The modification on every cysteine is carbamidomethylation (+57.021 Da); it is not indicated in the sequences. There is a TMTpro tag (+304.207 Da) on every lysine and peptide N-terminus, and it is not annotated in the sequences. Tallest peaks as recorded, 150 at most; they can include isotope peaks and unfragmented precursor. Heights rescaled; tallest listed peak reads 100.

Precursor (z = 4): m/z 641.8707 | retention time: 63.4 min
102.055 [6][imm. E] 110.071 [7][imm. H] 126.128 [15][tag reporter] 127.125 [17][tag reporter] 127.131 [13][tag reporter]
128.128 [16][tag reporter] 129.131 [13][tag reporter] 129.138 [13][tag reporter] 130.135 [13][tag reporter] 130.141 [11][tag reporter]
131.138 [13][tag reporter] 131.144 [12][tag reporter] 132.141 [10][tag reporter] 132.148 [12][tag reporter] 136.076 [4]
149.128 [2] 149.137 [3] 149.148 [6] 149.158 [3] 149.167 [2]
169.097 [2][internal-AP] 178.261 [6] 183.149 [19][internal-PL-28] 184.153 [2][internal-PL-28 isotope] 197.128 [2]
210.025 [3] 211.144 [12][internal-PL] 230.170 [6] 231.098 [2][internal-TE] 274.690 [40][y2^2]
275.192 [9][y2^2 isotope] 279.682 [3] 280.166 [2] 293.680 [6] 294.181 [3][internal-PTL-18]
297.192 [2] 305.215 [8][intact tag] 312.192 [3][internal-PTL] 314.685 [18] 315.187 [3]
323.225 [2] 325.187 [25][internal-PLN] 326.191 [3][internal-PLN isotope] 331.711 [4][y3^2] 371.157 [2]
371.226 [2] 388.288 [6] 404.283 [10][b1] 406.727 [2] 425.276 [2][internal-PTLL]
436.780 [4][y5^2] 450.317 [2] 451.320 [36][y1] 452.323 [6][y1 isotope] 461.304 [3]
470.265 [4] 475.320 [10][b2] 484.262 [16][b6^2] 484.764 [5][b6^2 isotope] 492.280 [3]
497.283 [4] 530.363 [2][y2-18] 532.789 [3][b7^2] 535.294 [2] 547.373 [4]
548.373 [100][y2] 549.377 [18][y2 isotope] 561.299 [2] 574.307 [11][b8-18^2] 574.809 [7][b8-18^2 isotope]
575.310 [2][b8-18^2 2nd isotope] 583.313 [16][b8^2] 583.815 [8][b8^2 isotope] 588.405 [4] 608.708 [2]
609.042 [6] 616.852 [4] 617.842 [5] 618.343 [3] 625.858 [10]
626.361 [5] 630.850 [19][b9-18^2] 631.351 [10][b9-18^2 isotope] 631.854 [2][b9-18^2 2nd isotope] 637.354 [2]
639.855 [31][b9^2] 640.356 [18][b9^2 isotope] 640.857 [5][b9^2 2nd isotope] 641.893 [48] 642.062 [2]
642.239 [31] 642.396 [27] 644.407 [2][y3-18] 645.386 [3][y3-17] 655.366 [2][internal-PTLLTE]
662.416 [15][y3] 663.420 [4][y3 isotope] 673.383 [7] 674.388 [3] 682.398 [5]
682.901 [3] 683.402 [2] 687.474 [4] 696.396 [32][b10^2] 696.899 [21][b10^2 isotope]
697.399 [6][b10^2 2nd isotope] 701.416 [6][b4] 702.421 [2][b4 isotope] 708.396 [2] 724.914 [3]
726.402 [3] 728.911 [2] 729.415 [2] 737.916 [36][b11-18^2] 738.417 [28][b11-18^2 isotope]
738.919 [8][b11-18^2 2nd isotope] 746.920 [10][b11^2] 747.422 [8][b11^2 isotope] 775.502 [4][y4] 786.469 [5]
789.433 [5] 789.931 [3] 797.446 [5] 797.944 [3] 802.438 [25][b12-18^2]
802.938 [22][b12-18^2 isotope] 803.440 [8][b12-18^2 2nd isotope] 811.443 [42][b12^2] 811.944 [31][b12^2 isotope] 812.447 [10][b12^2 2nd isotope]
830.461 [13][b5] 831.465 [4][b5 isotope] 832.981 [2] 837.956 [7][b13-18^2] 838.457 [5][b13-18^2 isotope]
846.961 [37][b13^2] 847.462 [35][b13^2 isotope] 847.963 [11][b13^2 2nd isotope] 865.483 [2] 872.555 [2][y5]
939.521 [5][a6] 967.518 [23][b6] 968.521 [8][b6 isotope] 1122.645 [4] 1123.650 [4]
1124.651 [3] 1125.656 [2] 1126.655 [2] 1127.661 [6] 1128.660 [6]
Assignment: VAPEEHPTLLTEAPLNPK
Reliability: 99%
Elemental formula: C104[13C]14H192N24[15N]4O34
Theoretical neutral mass: 2563.4507 Da
Mass error: +1.2 ppm
Bonds covered: 16 of 17
Measured neutral mass: 2563.454 Da

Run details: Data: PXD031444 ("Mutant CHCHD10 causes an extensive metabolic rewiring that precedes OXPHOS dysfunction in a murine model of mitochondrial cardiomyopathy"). Organism of origin: Mus musculus. Experimental condition: material: heart. Digested with trypsin. Fragmentation: HCD; instrument: Orbitrap Fusion Lumos.